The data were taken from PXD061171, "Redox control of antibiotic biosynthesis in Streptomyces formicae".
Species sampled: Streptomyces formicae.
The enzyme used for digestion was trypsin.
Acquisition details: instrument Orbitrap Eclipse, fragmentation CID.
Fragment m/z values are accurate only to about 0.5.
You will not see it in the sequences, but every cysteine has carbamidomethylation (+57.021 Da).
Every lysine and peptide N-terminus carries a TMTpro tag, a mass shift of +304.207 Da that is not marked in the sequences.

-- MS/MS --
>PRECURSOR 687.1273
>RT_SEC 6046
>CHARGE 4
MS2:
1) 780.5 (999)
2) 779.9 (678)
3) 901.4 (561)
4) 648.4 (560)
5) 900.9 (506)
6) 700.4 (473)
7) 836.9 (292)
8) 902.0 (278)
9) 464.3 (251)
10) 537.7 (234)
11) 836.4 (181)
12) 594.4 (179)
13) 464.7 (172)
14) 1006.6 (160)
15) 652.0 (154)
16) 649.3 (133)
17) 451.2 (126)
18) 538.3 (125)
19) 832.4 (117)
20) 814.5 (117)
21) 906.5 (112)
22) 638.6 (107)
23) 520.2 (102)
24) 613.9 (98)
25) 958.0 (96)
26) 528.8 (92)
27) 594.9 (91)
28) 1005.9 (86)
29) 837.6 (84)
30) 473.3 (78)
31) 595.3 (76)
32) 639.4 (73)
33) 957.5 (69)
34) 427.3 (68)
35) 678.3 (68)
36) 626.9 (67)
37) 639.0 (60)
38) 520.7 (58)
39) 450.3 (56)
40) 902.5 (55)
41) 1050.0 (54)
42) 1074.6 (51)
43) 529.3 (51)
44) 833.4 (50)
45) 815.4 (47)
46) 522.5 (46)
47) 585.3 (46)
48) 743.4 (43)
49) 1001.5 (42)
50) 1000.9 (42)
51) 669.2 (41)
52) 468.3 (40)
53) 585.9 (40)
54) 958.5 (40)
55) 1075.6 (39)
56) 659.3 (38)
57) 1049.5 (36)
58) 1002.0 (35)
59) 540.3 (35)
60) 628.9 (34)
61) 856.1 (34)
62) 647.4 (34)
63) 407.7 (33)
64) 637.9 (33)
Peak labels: 779.9 is y13^2, 836.9 is y14^2, 901.4 is y15^2, 958.0 is y16^2, 1049.5 is y18^2, 700.4 is y18^3, 648.4 is b3, 832.4 is b5, 1074.6 is b7, 1006.6 is y9-NH3, 814.5 is b5-H2O, 649.3 is b3 isotope, 815.4 is b5-H2O isotope, 833.4 is b5 isotope, 1075.6 is b7 isotope
Match: LTEPSIEIPQFYALLTQNAHR
Match confidence: good
Modifications: only the fixed ones; Backbone bonds with an ion: 5 of 20; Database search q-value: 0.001; Source protein: SseB protein C-terminal domain-containing protein (KY5_5628, A0A291QGK5); Position in protein: 157-177; Residues the ladder does not order: L1-E3, P4-S5, P9-R21